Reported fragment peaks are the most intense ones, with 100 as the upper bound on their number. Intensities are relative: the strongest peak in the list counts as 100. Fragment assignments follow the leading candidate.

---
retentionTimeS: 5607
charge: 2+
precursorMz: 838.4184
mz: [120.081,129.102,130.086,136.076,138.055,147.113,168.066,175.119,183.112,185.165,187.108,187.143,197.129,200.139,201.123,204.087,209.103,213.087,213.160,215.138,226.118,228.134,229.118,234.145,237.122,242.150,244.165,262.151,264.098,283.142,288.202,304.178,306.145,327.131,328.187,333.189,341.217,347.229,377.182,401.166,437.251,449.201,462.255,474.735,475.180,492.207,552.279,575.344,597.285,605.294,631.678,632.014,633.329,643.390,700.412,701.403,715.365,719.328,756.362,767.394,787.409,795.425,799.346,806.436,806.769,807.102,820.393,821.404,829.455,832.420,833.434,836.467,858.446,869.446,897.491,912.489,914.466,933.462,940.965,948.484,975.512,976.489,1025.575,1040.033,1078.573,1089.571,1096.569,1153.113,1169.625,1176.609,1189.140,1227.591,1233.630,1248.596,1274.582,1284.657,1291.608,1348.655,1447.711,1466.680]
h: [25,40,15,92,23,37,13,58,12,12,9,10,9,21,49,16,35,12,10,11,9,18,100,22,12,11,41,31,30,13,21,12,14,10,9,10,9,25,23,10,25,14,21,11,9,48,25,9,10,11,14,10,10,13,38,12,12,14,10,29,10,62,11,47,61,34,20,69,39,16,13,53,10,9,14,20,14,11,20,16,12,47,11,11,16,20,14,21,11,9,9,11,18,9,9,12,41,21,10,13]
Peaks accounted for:
y1 175.119
y2 288.202
y6 643.390
y7 700.412
y8 829.455
y9 976.489
y10 1089.571
y11 1176.609
y12 1233.630
y13 1348.655
y14 1447.711
b2 229.118
b3 328.187
y9-CH4SO 912.489
y10-CH4SO 1025.575
y12-CH4SO 1169.625
y13-CH4SO 1284.657
y14-H2O++ 715.365
a2 201.123
internal EVDG 401.166
First choice: VEVDGSIM(+15.99)EGGGQILR
How sure: 99%
Mods: oxidation on M8
Chemical formula: C69H118N20O26S
Mass error: -1.5 ppm
Share of listed intensity explained: 24%
Backbone bonds with an ion: 11 of 15
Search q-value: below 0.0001
Measured neutral mass: 1674.822 Da
Stretches of unproven order: V1-E2, G11-I14

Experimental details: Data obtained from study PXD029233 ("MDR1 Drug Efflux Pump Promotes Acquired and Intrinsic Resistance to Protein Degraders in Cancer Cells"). Sampled organism(s): Homo sapiens. Experimental condition: strain: SUM159; material: cancer cells; resistance: MZ1-resistant; extract: total proteome. Cleavage enzyme: trypsin. Fragmentation method: HCD.